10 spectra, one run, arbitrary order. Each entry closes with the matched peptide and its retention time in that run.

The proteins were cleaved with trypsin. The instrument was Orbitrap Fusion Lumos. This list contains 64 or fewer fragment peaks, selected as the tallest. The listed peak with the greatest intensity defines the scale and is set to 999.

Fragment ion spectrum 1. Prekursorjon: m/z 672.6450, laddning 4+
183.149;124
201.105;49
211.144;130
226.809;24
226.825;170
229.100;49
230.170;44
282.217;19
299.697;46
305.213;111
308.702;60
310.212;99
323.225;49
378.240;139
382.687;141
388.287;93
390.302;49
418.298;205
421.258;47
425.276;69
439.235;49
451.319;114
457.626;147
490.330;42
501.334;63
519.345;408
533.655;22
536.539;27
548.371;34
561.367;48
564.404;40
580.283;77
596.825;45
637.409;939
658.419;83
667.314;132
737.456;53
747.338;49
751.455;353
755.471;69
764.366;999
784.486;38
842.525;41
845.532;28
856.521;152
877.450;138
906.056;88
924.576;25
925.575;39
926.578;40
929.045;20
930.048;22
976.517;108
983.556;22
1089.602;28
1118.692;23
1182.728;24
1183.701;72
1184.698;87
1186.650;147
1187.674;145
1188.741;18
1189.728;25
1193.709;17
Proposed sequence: [TMTpro]-LTPPAGK[TMTpro]PMPIVIPSYNGAR (confident)
Matched peaks: 764.366 is y7 | 637.409 is b7^2 | 519.345 is b2 | 751.455 is b9^2 | 418.298 is b1 | 856.521 is b11^2 | 1186.650 is y11 | 382.687 is y7^2 | 877.450 is y8 | 667.314 is y6 | 211.144 is int. PI | 183.149 is int. PI-CO | 305.213 is intact tag | 976.517 is y9 | 310.212 is int. PIV | 906.056 is b12^2 | 658.419 is int. PAGK[TMTpro] | 580.283 is y5 | 755.471 is int. PPAGK[TMTpro] | 501.334 is b2-H2O | 439.235 is int. PMPI | 747.338 is y7-NH3 | 229.100 is int. PM | 201.105 is int. PM-CO | 390.302 is a1 | 561.367 is int. AGK[TMTpro] | 490.330 is int. GK[TMTpro] | 784.486 is b5 | 1089.602 is y10
Recorded at 78.9 min

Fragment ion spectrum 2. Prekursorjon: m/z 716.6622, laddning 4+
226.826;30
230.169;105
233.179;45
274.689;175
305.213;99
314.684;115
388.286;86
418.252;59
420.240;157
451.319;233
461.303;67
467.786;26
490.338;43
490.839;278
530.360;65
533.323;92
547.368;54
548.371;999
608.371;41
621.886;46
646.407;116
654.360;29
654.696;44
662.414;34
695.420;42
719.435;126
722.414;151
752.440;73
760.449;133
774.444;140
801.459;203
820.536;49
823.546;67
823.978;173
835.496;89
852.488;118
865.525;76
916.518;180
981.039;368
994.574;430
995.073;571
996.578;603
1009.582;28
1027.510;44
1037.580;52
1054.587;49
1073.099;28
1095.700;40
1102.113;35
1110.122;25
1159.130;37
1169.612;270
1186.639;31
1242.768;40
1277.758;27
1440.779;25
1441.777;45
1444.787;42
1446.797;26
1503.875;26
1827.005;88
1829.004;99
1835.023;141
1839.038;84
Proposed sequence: [TMTpro]-GVFNLVLGRGETVGQELAGNPK[TMTpro] (confident)
Matched peaks: 548.371 is y2 | 981.039 is b16^2 | 451.319 is y1 | 916.518 is b15^2 | 274.689 is y2^2 | 823.978 is b13^2 | 722.414 is b4 | 774.444 is b12^2 | 719.435 is y4 | 852.488 is b14^2 | 305.213 is intact tag | 835.496 is b5 | 461.303 is b2 | 530.360 is y2-H2O | 1037.580 is b17^2 | 621.886 is b9-H2O^2 | 608.371 is b3 | 1242.768 is b9-H2O | 662.414 is y3 | 1073.099 is b18^2
Likely interfering peptide: [TMTpro]-DLLNFFDK[TMTpro]PK[TMTpro] (3+, m/z 717.10): 533.323 is b2 | 646.407 is b3 | 760.449 is b4 | 1054.587 is b6 | 1095.700 is y4 | 1169.612 is b7 | 1503.875 is y7
Recorded at 85.5 min

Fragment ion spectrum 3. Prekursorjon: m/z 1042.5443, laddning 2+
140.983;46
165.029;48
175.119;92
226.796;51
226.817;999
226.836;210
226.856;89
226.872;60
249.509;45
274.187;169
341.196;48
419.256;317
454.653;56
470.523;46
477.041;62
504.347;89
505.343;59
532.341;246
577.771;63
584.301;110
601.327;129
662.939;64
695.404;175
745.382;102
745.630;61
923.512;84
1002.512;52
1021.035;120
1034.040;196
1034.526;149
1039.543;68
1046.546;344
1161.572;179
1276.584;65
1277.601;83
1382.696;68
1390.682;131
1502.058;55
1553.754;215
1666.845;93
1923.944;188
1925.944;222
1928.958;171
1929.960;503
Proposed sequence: [TMTpro]-NIYIDDSSGLTPTEVR (confident)
Matched peaks: 1046.546 is y10 | 419.256 is b1 | 532.341 is b2 | 1161.572 is y11 | 695.404 is b3 | 274.187 is y2 | 601.327 is y5 | 584.301 is y5-NH3 | 175.119 is y1 | 504.347 is a2 | 923.512 is b5 | 1382.696 is b10
Recorded at 66.7 min

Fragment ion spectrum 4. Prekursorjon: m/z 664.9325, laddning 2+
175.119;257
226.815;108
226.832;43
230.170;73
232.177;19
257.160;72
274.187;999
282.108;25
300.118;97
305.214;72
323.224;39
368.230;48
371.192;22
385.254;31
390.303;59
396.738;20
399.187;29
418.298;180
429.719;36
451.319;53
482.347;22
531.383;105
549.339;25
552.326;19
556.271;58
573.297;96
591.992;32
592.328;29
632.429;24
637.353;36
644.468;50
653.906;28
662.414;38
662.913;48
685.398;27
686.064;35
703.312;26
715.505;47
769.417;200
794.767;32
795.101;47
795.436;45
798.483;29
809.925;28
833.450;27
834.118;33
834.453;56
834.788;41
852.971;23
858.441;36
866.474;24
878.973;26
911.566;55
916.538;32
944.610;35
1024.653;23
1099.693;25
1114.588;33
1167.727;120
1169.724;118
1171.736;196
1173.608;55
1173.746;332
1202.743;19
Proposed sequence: [TMTpro]-LLLATQPLR (confident)
Matched peaks: 175.119 is y1 | 418.298 is b1 | 531.383 is b2 | 305.214 is intact tag | 257.160 is y4^2 | 390.303 is a1 | 911.566 is y8 | 644.468 is b3 | 368.230 is y3-NH3 | 715.505 is b4 | 944.610 is b6 | 385.254 is y3 | 798.483 is y7 | 685.398 is y6
Recorded at 76.6 min

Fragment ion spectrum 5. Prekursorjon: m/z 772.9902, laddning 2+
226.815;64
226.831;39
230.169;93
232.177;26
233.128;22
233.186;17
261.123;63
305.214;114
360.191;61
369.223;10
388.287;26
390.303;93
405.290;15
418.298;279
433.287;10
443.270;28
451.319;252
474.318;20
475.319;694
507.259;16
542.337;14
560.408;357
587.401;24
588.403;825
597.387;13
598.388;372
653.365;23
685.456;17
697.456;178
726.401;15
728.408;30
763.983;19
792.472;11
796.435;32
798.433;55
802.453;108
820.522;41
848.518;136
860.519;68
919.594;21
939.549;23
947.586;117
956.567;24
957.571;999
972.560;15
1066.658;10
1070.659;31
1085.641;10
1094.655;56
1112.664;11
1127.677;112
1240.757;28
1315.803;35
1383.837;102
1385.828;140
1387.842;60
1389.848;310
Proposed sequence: [TMTpro]-LGIPYVFK[TMTpro] (confident)
Matched peaks: 957.571 is y5 | 588.403 is b3 | 475.319 is b2 | 598.388 is y2 | 560.408 is a3 | 418.298 is b1 | 451.319 is y1 | 697.456 is y3 | 848.518 is b5 | 947.586 is b6 | 305.214 is intact tag | 1127.677 is y7 | 390.303 is a1 | 860.519 is y4 | 261.123 is int. PY | 360.191 is int. PYV | 1094.655 is b7 | 820.522 is a5 | 1070.659 is y6 | 233.128 is int. PY-CO | 919.594 is a6 | 763.983 is precursor-H2O^2 | 685.456 is b4 | 507.259 is int. PYVF | 1066.658 is a7
Recorded at 86.6 min

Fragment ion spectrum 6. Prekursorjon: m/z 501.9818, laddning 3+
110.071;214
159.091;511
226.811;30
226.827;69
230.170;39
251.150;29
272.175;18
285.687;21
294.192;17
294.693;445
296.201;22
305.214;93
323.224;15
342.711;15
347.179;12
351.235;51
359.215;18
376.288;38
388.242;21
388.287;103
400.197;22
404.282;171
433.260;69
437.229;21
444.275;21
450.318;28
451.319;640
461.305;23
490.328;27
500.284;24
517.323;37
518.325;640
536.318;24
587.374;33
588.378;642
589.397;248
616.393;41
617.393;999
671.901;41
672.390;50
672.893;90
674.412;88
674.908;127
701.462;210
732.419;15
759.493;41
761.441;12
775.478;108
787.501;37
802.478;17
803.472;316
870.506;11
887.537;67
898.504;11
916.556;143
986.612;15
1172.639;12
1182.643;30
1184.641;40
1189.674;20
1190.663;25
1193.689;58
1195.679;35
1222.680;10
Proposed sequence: [TMTpro]-VNVWLHK[TMTpro] (confident)
Matched peaks: 617.393 is b3 | 588.378 is y2 | 451.319 is y1 | 518.325 is b2 | 159.091 is Imm-W | 294.693 is y2^2 | 803.472 is b4 | 589.397 is a3 | 110.071 is Imm-H | 701.462 is y3 | 404.282 is b1 | 916.556 is b5 | 775.478 is a4 | 305.214 is intact tag | 887.537 is y4 | 351.235 is y3^2 | 376.288 is a1 | 251.150 is int. LH | 490.328 is a2 | 400.197 is int. NVW | 444.275 is y4^2 | 437.229 is int. WLH | 986.612 is y5 | 870.506 is y4-NH3
Recorded at 66.7 min

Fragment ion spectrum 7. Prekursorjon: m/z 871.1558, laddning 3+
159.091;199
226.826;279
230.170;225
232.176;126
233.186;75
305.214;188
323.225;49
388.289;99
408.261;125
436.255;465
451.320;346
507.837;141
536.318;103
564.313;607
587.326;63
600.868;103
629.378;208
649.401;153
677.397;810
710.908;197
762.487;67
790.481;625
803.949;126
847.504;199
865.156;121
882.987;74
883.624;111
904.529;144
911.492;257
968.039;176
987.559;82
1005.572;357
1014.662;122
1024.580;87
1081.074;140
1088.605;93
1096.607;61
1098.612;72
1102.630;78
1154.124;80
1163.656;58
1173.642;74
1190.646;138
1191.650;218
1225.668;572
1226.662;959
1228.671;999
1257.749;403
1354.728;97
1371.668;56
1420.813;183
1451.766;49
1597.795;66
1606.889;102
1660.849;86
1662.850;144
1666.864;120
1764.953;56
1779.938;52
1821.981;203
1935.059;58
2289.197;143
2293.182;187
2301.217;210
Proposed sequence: [TMTpro]-MQLIGGTWYGGEMK[TMTpro]K[TMTpro] (confident)
Matched peaks: 677.397 is b3 | 790.481 is b4 | 564.313 is b2 | 436.255 is b1 | 1257.749 is y6 | 1005.572 is b7 | 451.320 is y1 | 911.492 is y11^2 | 1191.650 is b8 | 629.378 is y6^2 | 1821.981 is y11 | 159.091 is Imm-W | 847.504 is b5 | 710.908 is y7^2 | 305.214 is intact tag | 1420.813 is y7 | 968.039 is y12^2 | 649.401 is a3 | 904.529 is b6 | 507.837 is y3^2 | 1081.074 is b14^2 | 803.949 is y8^2 | 408.261 is a1 | 1014.662 is y3 | 865.156 is precursor-H2O^3 | 883.624 is y2 | 600.868 is y5^2 | 536.318 is a2 | 1606.889 is y8 | 1354.728 is b9 | 1088.605 is y14^2 | 1024.580 is y13^2 | 987.559 is b7-H2O | 882.987 is y10^2 | 1173.642 is b8-H2O | 762.487 is a4 | 1597.795 is b12 | 1163.656 is a8 | 1935.059 is y12 | 1764.953 is y10
Recorded at 79.1 min

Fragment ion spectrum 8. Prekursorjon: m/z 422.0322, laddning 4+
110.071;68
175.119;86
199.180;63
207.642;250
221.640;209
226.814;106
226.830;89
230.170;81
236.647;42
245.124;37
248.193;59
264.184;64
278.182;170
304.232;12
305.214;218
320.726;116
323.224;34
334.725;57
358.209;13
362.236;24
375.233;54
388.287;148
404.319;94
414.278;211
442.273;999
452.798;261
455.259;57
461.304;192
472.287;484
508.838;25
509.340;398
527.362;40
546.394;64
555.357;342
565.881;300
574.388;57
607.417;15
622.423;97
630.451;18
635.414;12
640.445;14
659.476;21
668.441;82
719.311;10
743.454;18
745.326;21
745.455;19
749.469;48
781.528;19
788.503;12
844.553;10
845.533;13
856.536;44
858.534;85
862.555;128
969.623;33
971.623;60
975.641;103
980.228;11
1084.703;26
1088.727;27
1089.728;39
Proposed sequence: [TMTpro]-HLIIK[TMTpro]PLSR (confident)
Matched peaks: 442.273 is b1 | 472.287 is y4 | 509.340 is y6^2 | 555.357 is b2 | 565.881 is y7^2 | 452.798 is y5^2 | 305.214 is intact tag | 414.278 is a1 | 221.640 is b1^2 | 278.182 is b2^2 | 622.423 is y8^2 | 175.119 is y1 | 668.441 is b3 | 110.071 is Imm-H | 546.394 is int. IK[TMTpro] | 334.725 is b3^2 | 455.259 is y4-NH3 | 375.233 is y3 | 236.647 is y4^2 | 527.362 is a2 | 245.124 is y2-NH3 | 659.476 is int. IIK[TMTpro] | 781.528 is b4 | 607.417 is b5^2 | 640.445 is a3 | 358.209 is y3-NH3
Recorded at 57.2 min

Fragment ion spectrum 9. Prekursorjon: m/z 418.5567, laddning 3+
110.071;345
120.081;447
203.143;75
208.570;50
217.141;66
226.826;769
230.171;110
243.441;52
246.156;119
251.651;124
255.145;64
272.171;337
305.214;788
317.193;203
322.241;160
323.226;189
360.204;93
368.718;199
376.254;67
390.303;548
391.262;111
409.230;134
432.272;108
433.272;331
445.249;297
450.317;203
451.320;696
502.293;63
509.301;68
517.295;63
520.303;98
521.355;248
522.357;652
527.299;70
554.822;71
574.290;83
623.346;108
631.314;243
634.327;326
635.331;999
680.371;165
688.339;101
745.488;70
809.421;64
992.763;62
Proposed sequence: [TMTpro]-NFGGEQAAR (confident)
Matched peaks: 305.214 is intact tag | 120.081 is Imm-F | 445.249 is y4 | 631.314 is y6 | 317.193 is y3 | 680.371 is b4 | 246.156 is y2 | 391.262 is a1 | 623.346 is b3 | 688.339 is y7 | 574.290 is y5 | 809.421 is b5
Recorded at 36.0 min

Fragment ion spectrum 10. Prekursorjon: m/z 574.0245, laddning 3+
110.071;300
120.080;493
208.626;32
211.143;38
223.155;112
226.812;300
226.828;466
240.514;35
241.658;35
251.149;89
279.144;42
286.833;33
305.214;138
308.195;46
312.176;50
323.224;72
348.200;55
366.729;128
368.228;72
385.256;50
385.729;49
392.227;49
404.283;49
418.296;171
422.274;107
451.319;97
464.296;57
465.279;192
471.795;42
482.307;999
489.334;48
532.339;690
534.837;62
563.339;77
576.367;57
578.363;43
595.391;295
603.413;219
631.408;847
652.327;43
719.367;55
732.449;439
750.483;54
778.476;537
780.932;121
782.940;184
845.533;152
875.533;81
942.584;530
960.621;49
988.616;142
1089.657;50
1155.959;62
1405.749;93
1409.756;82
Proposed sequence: [TMTpro]-LNVFPIHLPPLR (confident)
Matched peaks: 482.307 is y4 | 631.408 is b3 | 532.339 is b2 | 778.476 is b4 | 942.584 is y8 | 120.080 is Imm-F | 732.449 is y6 | 110.071 is Imm-H | 595.391 is y5 | 603.413 is a3 | 465.279 is y4-NH3 | 418.296 is b1 | 845.533 is y7 | 988.616 is b6 | 305.214 is intact tag | 366.729 is y6^2 | 223.155 is int. IH-CO | 251.149 is int. IH | 875.533 is b5 | 563.339 is b7^2 | 368.228 is y3-NH3 | 464.296 is y4-H2O | 348.200 is int. PIH | 750.483 is a4 | 385.256 is y3 | 1089.657 is y9 | 960.621 is a6 | 308.195 is int. LPP | 578.363 is y5-NH3 | 471.795 is y8^2 | 211.143 is int. PI | 241.658 is y4^2
Recorded at 87.4 min